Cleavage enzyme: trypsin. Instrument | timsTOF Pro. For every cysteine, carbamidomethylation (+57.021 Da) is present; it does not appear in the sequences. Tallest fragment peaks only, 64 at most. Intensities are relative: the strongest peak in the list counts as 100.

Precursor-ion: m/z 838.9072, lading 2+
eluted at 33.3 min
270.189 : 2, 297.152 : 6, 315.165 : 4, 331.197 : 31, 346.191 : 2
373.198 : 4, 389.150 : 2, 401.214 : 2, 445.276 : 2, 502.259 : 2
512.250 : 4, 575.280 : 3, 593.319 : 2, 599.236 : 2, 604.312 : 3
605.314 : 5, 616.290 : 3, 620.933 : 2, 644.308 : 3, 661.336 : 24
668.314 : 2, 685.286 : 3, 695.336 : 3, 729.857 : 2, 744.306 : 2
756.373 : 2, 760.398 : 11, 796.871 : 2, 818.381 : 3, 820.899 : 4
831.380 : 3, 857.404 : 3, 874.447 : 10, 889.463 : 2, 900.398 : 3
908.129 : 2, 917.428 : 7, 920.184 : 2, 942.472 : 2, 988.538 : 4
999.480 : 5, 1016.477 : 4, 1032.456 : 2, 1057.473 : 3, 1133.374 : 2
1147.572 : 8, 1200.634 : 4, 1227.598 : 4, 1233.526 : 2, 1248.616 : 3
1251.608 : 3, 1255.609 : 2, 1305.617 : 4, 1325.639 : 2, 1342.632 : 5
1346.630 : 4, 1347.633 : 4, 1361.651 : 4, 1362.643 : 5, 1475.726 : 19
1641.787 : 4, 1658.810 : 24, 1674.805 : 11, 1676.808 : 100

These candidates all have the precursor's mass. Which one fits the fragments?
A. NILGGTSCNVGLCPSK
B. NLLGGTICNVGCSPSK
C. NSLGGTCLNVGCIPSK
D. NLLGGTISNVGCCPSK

Pick C, NSLGGTCLNVGCIPSK.

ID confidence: confident, 99%
Fragment assignments: 331.197 (y3) | 604.312 (y5) | 661.336 (y6) | 760.398 (y7) | 874.447 (y8) | 1147.572 (y10) | 1248.616 (y11) | 1305.617 (y12) | 1362.643 (y13) | 1475.726 (y14) | 315.165 (b3) | 917.428 (b9) | 1016.477 (b10) | 1233.526 (b12) | 1346.630 (b13) | 644.308 (y6-NH3) | 857.404 (y8-NH3) | 616.290 (y11-NH3++) | 729.857 (y14-NH3++) | 297.152 (b3-H2O) | 512.250 (b6-H2O) | 900.398 (b9-NH3) | 1676.808 (precursor) | 1347.633 (b13 M+1)